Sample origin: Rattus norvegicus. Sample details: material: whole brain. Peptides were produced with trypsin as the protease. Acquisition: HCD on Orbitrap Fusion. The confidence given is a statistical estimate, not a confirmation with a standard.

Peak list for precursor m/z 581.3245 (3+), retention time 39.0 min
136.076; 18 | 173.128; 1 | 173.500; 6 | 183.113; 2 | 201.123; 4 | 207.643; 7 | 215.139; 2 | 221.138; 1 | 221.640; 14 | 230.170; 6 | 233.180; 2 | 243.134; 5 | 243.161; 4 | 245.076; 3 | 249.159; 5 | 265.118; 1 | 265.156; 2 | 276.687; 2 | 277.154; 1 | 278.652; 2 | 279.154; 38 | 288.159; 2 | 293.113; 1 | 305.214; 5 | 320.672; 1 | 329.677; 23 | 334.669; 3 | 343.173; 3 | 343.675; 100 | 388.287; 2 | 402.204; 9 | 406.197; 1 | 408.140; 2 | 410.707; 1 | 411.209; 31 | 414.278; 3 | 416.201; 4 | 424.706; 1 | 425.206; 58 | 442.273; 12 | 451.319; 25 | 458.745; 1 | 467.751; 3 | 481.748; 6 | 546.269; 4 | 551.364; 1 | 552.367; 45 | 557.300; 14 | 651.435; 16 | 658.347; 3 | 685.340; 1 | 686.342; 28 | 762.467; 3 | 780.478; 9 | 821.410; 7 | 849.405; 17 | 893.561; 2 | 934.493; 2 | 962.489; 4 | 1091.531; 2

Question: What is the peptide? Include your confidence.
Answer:
* [TMTpro]-HDEYLEVTK[TMTpro] (confident)

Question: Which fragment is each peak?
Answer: 136.076: imm(Y), 173.128: internal VT-CO, 183.113: internal VT-H2O, 201.123: internal VT, 215.139: internal LE-CO, 221.640: b1^2+, 243.134: internal LE, 245.076: internal DE, 249.159: internal YL-CO, 265.118: internal EY-CO, 276.687: y2^2+, 277.154: internal YL, 279.154: b2^2+, 293.113: internal EY, 305.214: whole tag, 334.669: b3-H2O^2+, 343.675: b3^2+, 406.197: internal EYL, 408.140: internal DEY, 414.278: a1, 416.201: b4-H2O^2+, 425.206: b4^2+, 442.273: b1, 451.319: y1, 481.748: b5^2+, 546.269: b6^2+, 552.367: y2, 557.300: b2, 651.435: y3, 658.347: a3, 686.342: b3, 762.467: y4-H2O, 780.478: y4, 821.410: a4, 849.405: b4, 893.561: y5, 934.493: a5, 962.489: b5, 1091.531: b6

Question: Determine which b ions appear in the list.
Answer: b1, b2, b3, b4, b5 and b6.

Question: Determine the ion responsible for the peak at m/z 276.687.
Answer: The ion observed at m/z 276.687 is y2^2+. It represents the last 2 residues (TK), charge 2+.

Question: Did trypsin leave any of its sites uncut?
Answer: None.

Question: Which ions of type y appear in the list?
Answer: y1, y2, y3, y4 and y5.